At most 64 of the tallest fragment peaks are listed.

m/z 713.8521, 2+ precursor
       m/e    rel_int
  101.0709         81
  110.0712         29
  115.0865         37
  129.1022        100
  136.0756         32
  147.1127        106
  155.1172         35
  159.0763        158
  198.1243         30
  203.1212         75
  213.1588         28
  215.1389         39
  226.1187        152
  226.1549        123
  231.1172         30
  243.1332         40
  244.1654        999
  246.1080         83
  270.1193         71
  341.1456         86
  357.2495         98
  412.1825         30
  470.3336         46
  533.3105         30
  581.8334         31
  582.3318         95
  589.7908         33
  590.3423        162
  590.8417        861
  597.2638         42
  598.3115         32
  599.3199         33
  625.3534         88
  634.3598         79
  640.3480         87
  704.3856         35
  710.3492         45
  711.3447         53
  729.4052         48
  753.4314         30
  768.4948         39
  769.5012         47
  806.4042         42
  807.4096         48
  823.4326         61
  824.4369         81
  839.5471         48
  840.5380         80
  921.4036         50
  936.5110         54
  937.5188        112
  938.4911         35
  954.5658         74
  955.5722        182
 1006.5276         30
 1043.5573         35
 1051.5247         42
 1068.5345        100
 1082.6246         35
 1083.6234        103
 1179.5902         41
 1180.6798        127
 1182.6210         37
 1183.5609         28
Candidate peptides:
#1 VMQGEEIGTLVHN | good
Calculated mass: 1425.6922 Da
Matched intensity: 10%
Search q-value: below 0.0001
Source protein: Uridylate kinase (pyrH, A0AB37MBM4)
Position in protein: 224-236
Protein's organism: Bacteroides intestinalis
Stretches of unproven order: V1-M2, G4-E6, G8-V11, H12-N13
Assignments:
270.12 → y2
640.35 → y6
753.43 → y7
1068.53 → y10
231.12 → b2
1051.52 → y10-NH3
589.79 → y11-H2O²⁺
203.12 → a2
101.07 → Q immonium
110.07 → H immonium
Another precursor seems to contribute: TGSPQDANAILIPK, charge 2, m/z 712.89; its peaks: y1 147.11, b2 159.08, y2 244.17, b3 246.11, y3 357.25, y4 470.33, y9 954.57, y10 1082.62

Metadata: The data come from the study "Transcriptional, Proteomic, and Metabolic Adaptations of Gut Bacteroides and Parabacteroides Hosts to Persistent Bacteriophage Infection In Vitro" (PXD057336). The digestion used trypsin. The mass spectrometer used was Orbitrap Exploris 480, with HCD as the fragmentation method.